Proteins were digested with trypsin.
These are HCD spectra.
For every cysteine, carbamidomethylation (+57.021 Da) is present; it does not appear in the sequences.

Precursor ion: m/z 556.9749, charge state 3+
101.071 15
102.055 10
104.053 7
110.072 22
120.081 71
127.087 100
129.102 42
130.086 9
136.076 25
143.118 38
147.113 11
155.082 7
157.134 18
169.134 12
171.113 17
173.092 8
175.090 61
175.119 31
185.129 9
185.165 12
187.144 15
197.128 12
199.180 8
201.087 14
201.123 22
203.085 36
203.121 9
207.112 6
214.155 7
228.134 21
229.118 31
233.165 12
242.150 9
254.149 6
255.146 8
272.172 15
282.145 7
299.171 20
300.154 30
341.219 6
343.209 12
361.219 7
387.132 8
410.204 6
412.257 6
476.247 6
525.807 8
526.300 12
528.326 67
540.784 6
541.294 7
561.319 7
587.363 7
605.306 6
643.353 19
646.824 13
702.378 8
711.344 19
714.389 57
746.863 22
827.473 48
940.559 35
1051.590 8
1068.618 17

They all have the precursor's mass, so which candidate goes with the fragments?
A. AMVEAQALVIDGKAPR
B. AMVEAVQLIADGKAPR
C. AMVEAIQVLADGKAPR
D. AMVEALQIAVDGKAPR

B. The b and y ions that match come to 6 for A, 10 for B, 8 for C and 6 for D.

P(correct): 99%
Peak identities: y1+ (175.119), y2+ (272.172), y3+ (343.209), y5+ (528.326), y6+ (643.353), y7+ (714.389), y8+ (827.473), y9+ (940.559), y10+ (1068.618), b2+ (203.085), y2-NH3+ (255.146), y10-NH3+ (1051.590), y10-H2O++ (525.807), y10-NH3++ (526.300), b7-H2O+ (711.344), a2+ (175.090), int. VEA-H2O (282.145), int. AVQ (299.171), int. VEA (300.154), int. VQL (341.219), int. AVQL (412.257), imm Q (101.071), imm E (102.055), imm M (104.053)